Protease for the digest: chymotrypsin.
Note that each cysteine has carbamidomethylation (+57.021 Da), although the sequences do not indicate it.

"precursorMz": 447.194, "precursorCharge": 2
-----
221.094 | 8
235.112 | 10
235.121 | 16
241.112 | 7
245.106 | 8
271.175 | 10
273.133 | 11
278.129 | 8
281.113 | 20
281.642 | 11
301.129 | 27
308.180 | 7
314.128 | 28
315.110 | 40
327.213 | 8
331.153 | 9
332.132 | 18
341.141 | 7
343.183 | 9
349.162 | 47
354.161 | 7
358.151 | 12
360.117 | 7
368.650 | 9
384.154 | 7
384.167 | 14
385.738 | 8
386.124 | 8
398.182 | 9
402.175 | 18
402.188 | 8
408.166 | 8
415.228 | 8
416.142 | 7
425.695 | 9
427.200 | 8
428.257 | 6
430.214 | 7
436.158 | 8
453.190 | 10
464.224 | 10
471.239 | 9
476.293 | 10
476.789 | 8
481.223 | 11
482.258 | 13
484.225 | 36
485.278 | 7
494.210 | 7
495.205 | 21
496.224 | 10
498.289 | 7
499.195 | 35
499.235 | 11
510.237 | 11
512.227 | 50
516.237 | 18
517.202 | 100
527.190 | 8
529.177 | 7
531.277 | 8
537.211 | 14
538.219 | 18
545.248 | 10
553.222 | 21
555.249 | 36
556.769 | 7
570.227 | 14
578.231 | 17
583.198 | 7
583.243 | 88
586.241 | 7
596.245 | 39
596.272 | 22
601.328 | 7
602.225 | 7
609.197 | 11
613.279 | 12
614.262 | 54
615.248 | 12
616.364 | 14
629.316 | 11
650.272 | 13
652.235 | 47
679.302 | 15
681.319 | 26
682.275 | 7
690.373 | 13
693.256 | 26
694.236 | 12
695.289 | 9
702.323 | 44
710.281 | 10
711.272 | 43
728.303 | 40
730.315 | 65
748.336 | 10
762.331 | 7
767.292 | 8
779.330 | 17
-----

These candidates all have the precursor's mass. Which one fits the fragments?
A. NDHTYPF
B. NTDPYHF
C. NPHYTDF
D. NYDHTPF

Selected: C, NPHYTDF.

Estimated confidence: firm
Matched peaks:
mz,ion
281.113,y2
331.153,b3-H2O
332.132,b3-NH3
349.162,b3
494.210,b4-H2O
495.205,b4-NH3
512.227,b4
596.245,b5-NH3
613.279,b5
682.275,y5
710.281,b6-H2O
711.272,b6-NH3
728.303,b6
779.330,y6